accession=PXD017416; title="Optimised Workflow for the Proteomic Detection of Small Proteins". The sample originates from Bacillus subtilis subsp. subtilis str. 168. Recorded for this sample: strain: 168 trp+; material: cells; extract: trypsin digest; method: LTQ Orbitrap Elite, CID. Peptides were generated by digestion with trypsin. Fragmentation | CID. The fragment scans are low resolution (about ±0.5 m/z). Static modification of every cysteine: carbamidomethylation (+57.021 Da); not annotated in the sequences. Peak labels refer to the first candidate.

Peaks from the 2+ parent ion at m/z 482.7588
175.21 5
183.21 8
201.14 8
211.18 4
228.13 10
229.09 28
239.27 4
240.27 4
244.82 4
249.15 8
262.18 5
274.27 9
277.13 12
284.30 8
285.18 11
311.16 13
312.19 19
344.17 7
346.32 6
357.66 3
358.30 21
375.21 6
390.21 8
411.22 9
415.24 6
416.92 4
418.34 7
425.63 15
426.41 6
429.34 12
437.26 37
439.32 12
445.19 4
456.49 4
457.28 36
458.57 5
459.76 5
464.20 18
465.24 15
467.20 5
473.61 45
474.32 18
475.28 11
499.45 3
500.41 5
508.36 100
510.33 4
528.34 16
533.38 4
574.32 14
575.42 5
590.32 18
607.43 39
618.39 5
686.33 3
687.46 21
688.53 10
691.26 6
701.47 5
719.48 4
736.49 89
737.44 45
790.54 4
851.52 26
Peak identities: 175.21 (y1 +R), 274.27 (y2 +V), 437.26 (y3 +Y), 508.36 (y4 +A), 607.43 (y5 +V), 736.49 (y6 +E), 851.52 (y7 +D), 229.09 (b2 +ID), 358.30 (b3 +E), 457.28 (b4 +V), 528.34 (b5 +A), 691.26 (b6 +Y), 790.54 (b7 +V), 719.48 (y6-17), 211.18 (b2-18), 439.32 (b4-18), 510.33 (b5-18), 201.14 (a2), 429.34 (a4), 473.61 (parent-18^2), 737.44 (y6+i)
Possible identities: {"IDEVAYVR": "99%"}
Modifications: none | Molecular formula: C43H69N11O14 | Calculated mass: 963.5025 Da | Bonds covered: 7 of 7 | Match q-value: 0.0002 | Precursor neutral mass: 963.503 Da